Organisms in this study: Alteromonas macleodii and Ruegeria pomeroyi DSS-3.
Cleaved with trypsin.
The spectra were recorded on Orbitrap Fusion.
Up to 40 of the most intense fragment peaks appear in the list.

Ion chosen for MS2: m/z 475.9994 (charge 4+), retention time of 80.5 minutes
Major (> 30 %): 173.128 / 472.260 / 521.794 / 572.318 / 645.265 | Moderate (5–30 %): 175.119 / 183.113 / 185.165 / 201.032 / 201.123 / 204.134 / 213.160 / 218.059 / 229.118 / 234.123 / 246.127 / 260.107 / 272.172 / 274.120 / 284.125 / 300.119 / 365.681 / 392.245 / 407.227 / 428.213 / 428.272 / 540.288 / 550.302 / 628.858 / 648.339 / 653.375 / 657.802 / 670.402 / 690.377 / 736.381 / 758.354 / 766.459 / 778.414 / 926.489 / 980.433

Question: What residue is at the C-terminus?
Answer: It is arginine (R).

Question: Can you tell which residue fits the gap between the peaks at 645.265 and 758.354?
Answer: The gap comes to 113.089. The residue that fits is leucine or isoleucine (L/I), residue mass 113.084.

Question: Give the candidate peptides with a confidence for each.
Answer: GC[+57.0215]KPSDITVC[+57.0215]ILERPR - 0.99

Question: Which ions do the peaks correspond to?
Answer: int. TV-CO = 173.128, y1 = 175.119, int. TV-H2O = 183.113, int. TV = 201.123, b2 = 218.059, int. DI = 229.118, int. C[+57.0215]I-CO = 246.127, int. VC[+57.0215] = 260.107, y2 = 272.172, int. C[+57.0215]I = 274.120, int. PSD = 300.119, y6++ = 392.245, int. KPSD = 428.213, y3 = 428.272, y7++ = 472.260, y8++ = 521.794, y4-NH3 = 540.288, y9++ = 572.318, y10++ = 628.858, b6 = 645.265, y5-NH3 = 653.375, y5 = 670.402, b7 = 758.354, y6-NH3 = 766.459, y13++ = 778.414, y7-NH3 = 926.489

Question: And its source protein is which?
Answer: Fructose-1,6-bisphosphatase (glpX, Q5LSN4, Ruegeria pomeroyi), residues 156 to 171.

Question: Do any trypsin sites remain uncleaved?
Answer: It has none.

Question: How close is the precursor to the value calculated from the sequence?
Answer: The expected m/z is 475.9987, making the error +1.4 ppm.

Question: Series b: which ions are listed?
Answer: b2, b6 and b7.